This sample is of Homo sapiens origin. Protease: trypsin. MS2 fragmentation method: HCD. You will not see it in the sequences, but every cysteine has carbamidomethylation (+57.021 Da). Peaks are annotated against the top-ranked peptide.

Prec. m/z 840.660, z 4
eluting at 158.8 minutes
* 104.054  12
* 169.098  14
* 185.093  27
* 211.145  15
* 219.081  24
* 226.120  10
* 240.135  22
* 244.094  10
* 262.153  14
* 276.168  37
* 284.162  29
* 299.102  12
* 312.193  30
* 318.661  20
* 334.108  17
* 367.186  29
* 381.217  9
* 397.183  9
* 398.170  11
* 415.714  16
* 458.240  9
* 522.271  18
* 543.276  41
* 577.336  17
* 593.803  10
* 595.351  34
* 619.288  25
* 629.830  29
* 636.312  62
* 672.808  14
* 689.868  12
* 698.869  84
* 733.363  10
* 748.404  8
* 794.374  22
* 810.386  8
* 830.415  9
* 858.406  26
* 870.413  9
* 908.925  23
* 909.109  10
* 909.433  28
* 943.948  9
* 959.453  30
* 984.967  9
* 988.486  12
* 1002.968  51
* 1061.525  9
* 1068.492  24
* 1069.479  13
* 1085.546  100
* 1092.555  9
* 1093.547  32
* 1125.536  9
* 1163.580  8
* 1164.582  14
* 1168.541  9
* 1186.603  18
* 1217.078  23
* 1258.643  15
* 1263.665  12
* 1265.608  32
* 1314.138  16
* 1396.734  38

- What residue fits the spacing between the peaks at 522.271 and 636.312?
  Observed 114.041, residue mass 114.043, matched to asparagine (N).

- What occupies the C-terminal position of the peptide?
  Arginine (R).

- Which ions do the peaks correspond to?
  y2 = 262.153 | y12++ = 672.808 | y14++ = 794.374 | y15++ = 858.406 | y16++ = 908.925 | y17++ = 959.453 | y18++ = 1002.968 | y19++ = 1068.492 | y21++ = 1168.541 | y22++ = 1217.078 | y23++ = 1265.608 | y24++ = 1314.138 | b2 = 169.098 | b3 = 240.135 | b6 = 522.271 | b7 = 636.312 | b8 = 733.363 | b9 = 830.415 | b7-NH3 = 619.288 | b12-H2O = 1093.547 | internal PANN = 397.183 | immonium M = 104.054 | y16++ 13C = 909.433

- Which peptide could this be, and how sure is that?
  1) PAAPANNPPPPSLMSTTQSRPPWMNSGPSESR - 0.99

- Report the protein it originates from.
  Splicing factor 1 (SF1, Q15637), residues 346 to 377.

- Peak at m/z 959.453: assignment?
  It is y17++ at m/z 959.453: the last 17 residues (TTQSRPPWMNSGPSESR), charge 2+.